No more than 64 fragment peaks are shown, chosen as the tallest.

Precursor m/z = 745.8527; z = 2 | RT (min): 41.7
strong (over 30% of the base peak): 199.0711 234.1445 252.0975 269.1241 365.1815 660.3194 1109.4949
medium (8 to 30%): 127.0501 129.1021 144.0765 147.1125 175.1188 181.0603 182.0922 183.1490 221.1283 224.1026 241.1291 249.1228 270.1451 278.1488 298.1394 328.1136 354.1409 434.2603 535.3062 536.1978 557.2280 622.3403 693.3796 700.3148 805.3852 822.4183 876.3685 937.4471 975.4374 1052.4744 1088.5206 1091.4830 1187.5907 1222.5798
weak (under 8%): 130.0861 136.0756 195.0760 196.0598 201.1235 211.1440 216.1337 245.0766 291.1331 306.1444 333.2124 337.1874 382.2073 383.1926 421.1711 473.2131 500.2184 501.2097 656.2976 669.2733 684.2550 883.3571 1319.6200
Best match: (+57.02)-NPLGDDEASTTVSK
Probability correct: 75%
Precursor neutral mass: 1489.691 Da
What each peak is: 129.1021 [y_1-H2O], 130.0861 [y_1-NH3], 144.0765 [a_1], 147.1125 [y_1], 183.1490 [internal PL-CO], 201.1235 [internal TV], 211.1440 [internal PL], 216.1337 [y_2-H2O], 234.1445 [y_2], 241.1291 [a_2], 245.0766 [internal DE], 252.0975 [b_2-NH3], 269.1241 [b_2], 333.2124 [y_3], 365.1815 [b_3-NH3], 382.2073 [b_3], 383.1926 [internal PLGD], 434.2603 [y_4], 535.3062 [y_5], 622.3403 [y_6], 660.3194 [y_13^2], 693.3796 [y_7], 805.3852 [y_8-NH3], 822.4183 [y_8], 937.4471 [y_9], 1052.4744 [y_10], 1091.4830 [y_11-H2O], 1109.4949 [y_11], 1222.5798 [y_12], 1319.6200 [y_13]

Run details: Sample from Bos taurus. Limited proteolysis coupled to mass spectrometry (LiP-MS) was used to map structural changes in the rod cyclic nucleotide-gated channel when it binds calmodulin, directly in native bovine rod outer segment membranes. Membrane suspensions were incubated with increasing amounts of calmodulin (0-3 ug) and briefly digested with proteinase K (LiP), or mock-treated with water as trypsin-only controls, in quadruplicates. Recorded for this sample: material: rod outer segment membranes. Protein digestion was performed with trypsin. The spectra come from Orbitrap Exploris 480, and fragmentation was by HCD.